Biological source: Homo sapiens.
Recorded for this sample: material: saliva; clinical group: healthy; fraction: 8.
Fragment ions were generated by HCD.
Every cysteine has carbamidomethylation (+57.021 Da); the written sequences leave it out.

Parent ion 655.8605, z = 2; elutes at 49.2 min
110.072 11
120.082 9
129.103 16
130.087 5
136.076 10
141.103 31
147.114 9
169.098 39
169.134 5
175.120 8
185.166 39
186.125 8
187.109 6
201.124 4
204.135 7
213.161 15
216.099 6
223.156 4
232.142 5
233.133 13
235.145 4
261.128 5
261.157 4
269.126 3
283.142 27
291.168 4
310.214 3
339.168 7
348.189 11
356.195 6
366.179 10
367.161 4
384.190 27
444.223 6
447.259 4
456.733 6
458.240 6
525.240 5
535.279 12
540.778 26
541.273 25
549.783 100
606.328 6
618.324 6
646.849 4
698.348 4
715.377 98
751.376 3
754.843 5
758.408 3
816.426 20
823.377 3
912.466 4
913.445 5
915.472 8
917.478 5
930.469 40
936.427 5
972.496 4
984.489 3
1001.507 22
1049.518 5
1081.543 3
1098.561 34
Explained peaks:
147.114 → y1
204.135 → y2
291.168 → y3
348.189 → y4
447.259 → y5
618.324 → y7
715.377 → y8
816.426 → y9
930.469 → y10
1001.507 → y11
1098.561 → y12
549.783 → y12^2+
606.328 → y13^2+
213.161 → b2
310.214 → b3
129.103 → y1-H2O
130.087 → y1-NH3
186.125 → y2-H2O
187.109 → y2-NH3
698.348 → y8-NH3
912.466 → y10-H2O
913.445 → y10-NH3
456.733 → y10-H2O^2+
984.489 → y11-NH3
1081.543 → y12-NH3
540.778 → y12-H2O^2+
541.273 → y12-NH3^2+
185.166 → a2
646.849 → parent-H2O^2+
141.103 → int. PA-CO
169.098 → int. PA
216.099 → int. NT
269.126 → int. PGN
283.142 → int. PAN
384.190 → int. PANT
Sequence: VLPANTPGNVGSGK
Probability: 99%
Other possibilities: none in contention
Modifications: none; Molecular formula: C56H95N17O19; Precursor error: +5.7 ppm; Bond coverage: 12 of 13; From protein: Oxysterol-binding protein 1 (OSBP, P22059); Position in protein: 327-340; Taxon: Homo sapiens; Residues whose order the peaks leave open: G8-N9